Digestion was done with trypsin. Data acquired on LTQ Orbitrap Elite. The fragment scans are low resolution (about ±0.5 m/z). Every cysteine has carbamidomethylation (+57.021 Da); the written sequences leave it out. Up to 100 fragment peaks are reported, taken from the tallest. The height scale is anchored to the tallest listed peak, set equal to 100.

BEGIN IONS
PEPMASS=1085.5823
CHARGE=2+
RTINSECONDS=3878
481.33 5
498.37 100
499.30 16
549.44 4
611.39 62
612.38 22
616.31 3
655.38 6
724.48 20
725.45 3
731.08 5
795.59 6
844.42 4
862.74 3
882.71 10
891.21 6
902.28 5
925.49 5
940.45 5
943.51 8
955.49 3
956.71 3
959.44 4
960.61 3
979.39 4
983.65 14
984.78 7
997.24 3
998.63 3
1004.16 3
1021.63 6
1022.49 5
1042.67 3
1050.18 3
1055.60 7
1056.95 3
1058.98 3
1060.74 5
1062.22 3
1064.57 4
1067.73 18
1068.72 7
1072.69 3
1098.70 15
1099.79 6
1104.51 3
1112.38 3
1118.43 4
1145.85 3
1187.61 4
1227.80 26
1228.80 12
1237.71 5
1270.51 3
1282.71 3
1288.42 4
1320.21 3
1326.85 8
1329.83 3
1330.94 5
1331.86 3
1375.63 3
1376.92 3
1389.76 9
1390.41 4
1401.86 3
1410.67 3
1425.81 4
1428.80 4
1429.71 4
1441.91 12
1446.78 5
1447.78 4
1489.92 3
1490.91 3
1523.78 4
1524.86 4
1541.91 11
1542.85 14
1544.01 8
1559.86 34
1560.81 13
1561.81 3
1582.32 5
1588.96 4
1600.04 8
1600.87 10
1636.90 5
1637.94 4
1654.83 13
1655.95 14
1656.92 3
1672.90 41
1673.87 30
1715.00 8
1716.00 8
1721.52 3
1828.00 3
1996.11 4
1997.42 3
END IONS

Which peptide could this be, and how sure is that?
1) ITQIDGTDVEDTSAIIPLIR [firm]

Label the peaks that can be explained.
481.33 -> y4-NH3, 498.37 -> y4, 499.30 -> y4+i, 611.39 -> y5, 612.38 -> y5+i, 724.48 -> y6, 725.45 -> y6+i, 795.59 -> y7, 844.42 -> b8, 882.71 -> y8, 925.49 -> b9-H2O, 943.51 -> b9, 983.65 -> y9, 984.78 -> y9+i, 1055.60 -> b10-NH3, 1072.69 -> b10, 1098.70 -> y10, 1099.79 -> y10+i, 1187.61 -> b11, 1227.80 -> y11, 1228.80 -> y11+i, 1270.51 -> b12-H2O, 1326.85 -> y12, 1375.63 -> b13, 1428.80 -> b14-H2O, 1429.71 -> b14-NH3, 1441.91 -> y13, 1446.78 -> b14, 1447.78 -> b14+i, 1541.91 -> b15-H2O, 1542.85 -> y14, 1544.01 -> y14+i, 1559.86 -> b15, 1560.81 -> b15+i, 1600.04 -> y15, 1654.83 -> b16-H2O, 1655.95 -> b16-NH3, 1656.92 -> b16-NH3+i, 1672.90 -> b16, 1673.87 -> b16+i, 1715.00 -> y16, 1716.00 -> y16+i, 1828.00 -> y17, 1996.11 -> b19

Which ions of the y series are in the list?
y4, y5, y6, y7, y8, y9, y10, y11, y12, y13, y14, y15, y16 and y17.

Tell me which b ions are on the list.
b8, b9, b10, b11, b13, b14, b15, b16 and b19.